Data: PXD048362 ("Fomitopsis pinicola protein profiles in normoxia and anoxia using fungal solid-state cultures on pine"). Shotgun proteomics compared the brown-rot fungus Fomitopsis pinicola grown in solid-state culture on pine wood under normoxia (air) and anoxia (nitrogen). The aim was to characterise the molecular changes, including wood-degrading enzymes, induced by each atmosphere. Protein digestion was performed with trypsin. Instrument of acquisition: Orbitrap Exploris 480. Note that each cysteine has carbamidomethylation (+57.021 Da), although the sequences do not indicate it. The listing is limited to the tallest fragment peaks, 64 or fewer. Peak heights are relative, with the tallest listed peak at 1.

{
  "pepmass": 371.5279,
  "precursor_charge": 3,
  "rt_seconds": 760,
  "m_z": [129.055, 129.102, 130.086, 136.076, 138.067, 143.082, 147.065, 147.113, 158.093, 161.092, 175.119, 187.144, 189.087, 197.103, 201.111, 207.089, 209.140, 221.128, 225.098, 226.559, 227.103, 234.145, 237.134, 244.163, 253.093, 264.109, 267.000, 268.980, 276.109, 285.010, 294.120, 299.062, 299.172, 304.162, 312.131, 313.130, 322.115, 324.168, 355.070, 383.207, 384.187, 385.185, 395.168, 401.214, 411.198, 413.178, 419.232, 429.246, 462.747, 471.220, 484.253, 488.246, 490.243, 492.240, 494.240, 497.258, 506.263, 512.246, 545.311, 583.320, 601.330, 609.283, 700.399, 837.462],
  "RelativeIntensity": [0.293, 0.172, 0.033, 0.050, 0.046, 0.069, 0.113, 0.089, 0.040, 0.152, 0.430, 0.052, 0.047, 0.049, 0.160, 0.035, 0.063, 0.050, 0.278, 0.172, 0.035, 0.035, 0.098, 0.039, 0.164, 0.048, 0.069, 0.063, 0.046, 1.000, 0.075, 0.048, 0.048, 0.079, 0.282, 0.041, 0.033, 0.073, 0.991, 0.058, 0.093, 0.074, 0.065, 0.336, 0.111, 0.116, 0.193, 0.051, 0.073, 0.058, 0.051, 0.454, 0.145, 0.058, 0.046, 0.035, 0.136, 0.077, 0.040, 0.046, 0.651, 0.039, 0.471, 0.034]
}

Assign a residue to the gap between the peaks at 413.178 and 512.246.
The peaks are 99.068 apart, matching valine (V) with residue mass 99.068.

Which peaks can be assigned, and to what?
y1 +R at 175.119, y2 +E at 304.162, y3 +P at 401.214, y3++ at 201.111, y4 +S at 488.246, y5 +L at 601.330, y6 +V at 700.399, y7 +H at 837.462, y7++ at 419.232, y8++ +S at 462.747, y9++ +S at 506.263, b2 +TS at 189.087, b4 +SH at 413.178, b5 +V at 512.246, y1-NH3 at 158.093, y3-H2O at 383.207, y3-NH3 at 384.187, y4-NH3 at 471.220, y5-H2O at 583.320, y9-H2O++ at 497.258, b4-H2O at 395.168, b5-H2O at 494.240, a2 at 161.092, a4 at 385.185, a5 at 484.253, internal-SH-CO at 197.103, internal-SH-H2O at 207.089, internal-HV-CO at 209.140, internal-SH at 225.098, internal-PE at 227.103, internal-HV at 237.134, internal-SSH-H2O at 294.120, internal-SSH at 312.131, internal-SHV at 324.168, internal-SSHV at 411.198

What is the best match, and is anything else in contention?
1. TSSHVLSPER (99%)

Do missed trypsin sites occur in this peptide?
No.